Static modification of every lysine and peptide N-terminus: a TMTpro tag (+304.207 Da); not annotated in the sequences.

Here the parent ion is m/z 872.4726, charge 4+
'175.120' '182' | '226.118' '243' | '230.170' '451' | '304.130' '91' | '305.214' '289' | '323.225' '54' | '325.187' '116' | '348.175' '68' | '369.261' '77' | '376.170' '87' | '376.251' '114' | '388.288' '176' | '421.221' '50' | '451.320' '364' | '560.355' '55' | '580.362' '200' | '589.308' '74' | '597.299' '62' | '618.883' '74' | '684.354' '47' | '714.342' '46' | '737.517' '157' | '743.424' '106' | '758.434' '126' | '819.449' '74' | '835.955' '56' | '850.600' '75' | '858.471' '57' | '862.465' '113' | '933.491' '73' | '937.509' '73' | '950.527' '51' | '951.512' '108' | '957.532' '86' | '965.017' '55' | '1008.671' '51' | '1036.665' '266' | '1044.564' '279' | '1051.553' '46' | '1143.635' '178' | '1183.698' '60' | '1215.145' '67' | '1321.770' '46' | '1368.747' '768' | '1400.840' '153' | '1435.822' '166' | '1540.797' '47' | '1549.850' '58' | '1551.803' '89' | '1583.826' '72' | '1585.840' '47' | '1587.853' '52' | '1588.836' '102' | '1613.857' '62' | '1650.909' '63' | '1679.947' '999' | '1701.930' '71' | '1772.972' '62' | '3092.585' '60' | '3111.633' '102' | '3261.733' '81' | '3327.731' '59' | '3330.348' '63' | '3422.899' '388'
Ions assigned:
1368.747 → b6-NH3
451.320 → y1
305.214 → whole tag
1036.665 → b4
580.362 → y2
1435.822 → b7-CH4SO
737.517 → b1
1400.840 → y6
758.434 → y7++
951.512 → y5-NH3
743.424 → y3
369.261 → b1++
850.600 → b2
937.509 → y11++
1701.930 → y9
1650.909 → b9-CH4SO
1772.972 → y10
1613.857 → b8
1183.698 → b5
950.527 → y5-H2O
1008.671 → a4
1051.553 → y13++
1321.770 → b6-CH4SO
Likeliest peptide: KLGEM(+15.99)W(+15.99)NNTAADDKQPYEK
Probability: 0.90
Formula: C129[13C]28H248N30[15N]8O47S | Monoisotopic mass: 3485.8607 Da | Bond coverage: 13 of 18 | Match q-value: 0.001 | Stretches of unproven order: G3-E4, A11-D12, K14-P16

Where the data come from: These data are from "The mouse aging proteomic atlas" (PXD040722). Sample: Mus musculus. Digested with trypsin. Instrument of acquisition: Orbitrap Fusion Lumos.